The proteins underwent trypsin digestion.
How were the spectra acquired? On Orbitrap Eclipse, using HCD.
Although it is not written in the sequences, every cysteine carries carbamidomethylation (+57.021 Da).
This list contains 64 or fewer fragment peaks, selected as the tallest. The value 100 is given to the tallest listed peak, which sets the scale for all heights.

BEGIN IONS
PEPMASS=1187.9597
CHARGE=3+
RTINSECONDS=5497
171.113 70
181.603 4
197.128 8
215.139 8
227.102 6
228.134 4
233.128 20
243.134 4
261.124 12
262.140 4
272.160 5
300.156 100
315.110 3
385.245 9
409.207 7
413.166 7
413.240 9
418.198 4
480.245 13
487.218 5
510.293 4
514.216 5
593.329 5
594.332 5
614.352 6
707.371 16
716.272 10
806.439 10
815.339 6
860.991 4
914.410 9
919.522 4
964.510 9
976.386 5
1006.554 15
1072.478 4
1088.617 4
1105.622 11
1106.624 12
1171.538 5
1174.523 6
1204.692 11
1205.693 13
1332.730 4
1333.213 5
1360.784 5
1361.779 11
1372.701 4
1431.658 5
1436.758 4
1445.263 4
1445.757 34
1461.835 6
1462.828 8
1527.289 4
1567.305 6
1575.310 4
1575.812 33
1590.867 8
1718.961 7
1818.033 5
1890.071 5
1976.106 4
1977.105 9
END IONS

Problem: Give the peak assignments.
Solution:
262.140 y(2)
409.207 y(3)
480.245 y(4)
593.329 y(5)
707.371 y(6)
806.439 y(7)
919.522 y(8)
1006.554 y(9)
1105.622 y(10)
1204.692 y(11)
1360.784 y(13)
1461.835 y(14)
1590.867 y(15)
1718.961 y(16)
1818.033 y(17)
1976.106 y(19)
1445.263 y(28)++
1575.310 y(30)++
171.113 b(2)
300.156 b(3)
413.240 b(4)
510.293 b(5)
594.332 y(11)-NH3++
1436.758 y(28)-NH3++
272.160 a(3)
385.245 a(4)
215.139 int(EI-CO)
227.102 int(PE)
228.134 int(NL)
233.128 int(PY-CO)
243.134 int(EI)
261.124 int(PY)
413.166 int(PEGE)
487.218 int(PYPE)
514.216 int(PEGET)
1106.624 y(10) isotope
1205.693 y(11) isotope
1462.828 y(14) isotope
1977.105 y(19) isotope

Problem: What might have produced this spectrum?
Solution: AVEIPYPEGETSDVVSAVKETGVVVSLVNLAFDK
Confidence in the match: 99%

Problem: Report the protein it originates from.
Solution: Putative hydroxypyruvate isomerase (Gip, P36951), residues 34 to 67.